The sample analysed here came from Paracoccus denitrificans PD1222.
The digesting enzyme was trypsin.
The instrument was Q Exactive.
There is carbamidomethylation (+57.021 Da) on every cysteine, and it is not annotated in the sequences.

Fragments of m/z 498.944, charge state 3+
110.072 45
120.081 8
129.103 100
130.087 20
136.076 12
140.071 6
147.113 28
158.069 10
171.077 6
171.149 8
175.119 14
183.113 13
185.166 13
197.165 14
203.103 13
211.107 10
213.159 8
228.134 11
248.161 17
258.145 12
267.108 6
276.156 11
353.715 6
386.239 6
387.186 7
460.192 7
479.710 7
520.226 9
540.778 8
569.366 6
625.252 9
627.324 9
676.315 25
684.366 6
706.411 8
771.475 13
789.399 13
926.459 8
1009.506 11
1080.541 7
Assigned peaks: {"147.113": "y1", "276.156": "y2", "203.103": "y3^2", "520.226": "y4", "676.315": "y6", "789.399": "y7", "926.459": "y8", "627.324": "y11^2", "569.366": "b5", "353.715": "b6^2", "129.103": "y1-H2O", "130.087": "y1-NH3", "258.145": "y2-H2O", "387.186": "y3-H2O", "185.166": "internal IV-CO", "213.159": "internal IV", "267.108": "internal EH", "110.072": "imm(H)"}
Candidate: KIVVEHLGVDEEK
P(correct): 0.99
Formula: C66H111N17O22
Explained intensity: 62%
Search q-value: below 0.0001
Protein: Acyl carrier protein (acpP, A1B2X1)
Protein positions: 10-22
Neutral mass: 1493.810 Da